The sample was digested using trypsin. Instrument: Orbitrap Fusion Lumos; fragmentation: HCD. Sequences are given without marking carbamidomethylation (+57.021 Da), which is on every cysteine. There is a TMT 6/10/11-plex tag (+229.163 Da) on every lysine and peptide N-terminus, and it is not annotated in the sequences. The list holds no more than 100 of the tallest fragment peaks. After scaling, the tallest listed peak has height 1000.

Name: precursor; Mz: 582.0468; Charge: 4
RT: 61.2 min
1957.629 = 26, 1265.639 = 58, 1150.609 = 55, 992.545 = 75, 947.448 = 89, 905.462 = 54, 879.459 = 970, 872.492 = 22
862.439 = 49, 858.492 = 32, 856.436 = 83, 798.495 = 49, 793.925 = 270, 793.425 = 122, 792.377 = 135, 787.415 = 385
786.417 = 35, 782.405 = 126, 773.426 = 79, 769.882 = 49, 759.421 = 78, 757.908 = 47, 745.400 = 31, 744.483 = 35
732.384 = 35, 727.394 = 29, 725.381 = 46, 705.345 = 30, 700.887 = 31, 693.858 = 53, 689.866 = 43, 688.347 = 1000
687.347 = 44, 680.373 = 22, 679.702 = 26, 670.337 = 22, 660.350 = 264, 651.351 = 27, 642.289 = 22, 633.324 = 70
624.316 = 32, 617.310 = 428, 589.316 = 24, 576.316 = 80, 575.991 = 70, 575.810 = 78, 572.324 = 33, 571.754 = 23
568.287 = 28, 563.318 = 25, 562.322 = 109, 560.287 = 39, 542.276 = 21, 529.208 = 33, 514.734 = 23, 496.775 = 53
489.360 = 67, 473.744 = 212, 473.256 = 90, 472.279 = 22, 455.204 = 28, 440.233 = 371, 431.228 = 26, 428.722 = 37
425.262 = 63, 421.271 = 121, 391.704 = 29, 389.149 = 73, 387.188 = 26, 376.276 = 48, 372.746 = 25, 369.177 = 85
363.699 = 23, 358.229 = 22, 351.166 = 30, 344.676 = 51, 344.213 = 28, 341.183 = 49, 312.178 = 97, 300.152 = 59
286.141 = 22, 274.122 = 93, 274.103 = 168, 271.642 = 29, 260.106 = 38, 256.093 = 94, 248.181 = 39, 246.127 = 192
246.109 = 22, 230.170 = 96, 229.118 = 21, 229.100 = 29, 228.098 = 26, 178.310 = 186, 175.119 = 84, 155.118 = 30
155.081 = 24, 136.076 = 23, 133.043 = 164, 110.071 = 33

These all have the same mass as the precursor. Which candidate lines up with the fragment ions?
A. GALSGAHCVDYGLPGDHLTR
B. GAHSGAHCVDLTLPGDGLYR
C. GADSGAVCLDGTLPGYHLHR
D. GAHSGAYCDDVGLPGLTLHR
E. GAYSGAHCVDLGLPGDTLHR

Choose C, GADSGAVCLDGTLPGYHLHR. Ion matches (b and y): 2 for A, 3 for B, 24 for C, 4 for D and 4 for E.

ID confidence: high, 99%
Peak labels: 110.071 (imm H); 133.043 (imm C(cam)); 136.076 (imm Y); 155.081 (internal PG); 175.119 (y1); 229.118 (internal LD); 230.170 (tag ion); 246.127 (internal CL-28); 256.093 (internal ADS-18); 260.106 (internal VC); 274.103 (internal ADS); 274.122 (internal CL); 286.141 (internal LDG); 312.178 (y2); 358.229 (b2); 387.188 (internal LDGT); 389.149 (internal CLD); 391.704 (y6^2+); 425.262 (y3); 431.228 (internal LPGY); 440.233 (y7^2+); 455.204 (internal PGYH); 473.256 (b3); 496.775 (y8^2+); 542.276 (b4-18); 560.287 (b4); 562.322 (y4); 568.287 (internal PGYHL); 575.810 (y10^2+); 576.316 (y10^2+ M+1); 589.316 (a5); 617.310 (b5); 624.316 (y11-18^2+); 633.324 (y11^2+); 660.350 (a6); 670.337 (b6-18); 688.347 (b6); 689.866 (y12^2+); 705.345 (internal PGYHLH); 725.381 (y5); 759.421 (a7); 769.882 (y13^2+); 782.405 (y6); 787.415 (b7); 862.439 (y7-17); 879.459 (y7); 947.448 (b8); 992.545 (y8); 1150.609 (y10); 1265.639 (y11)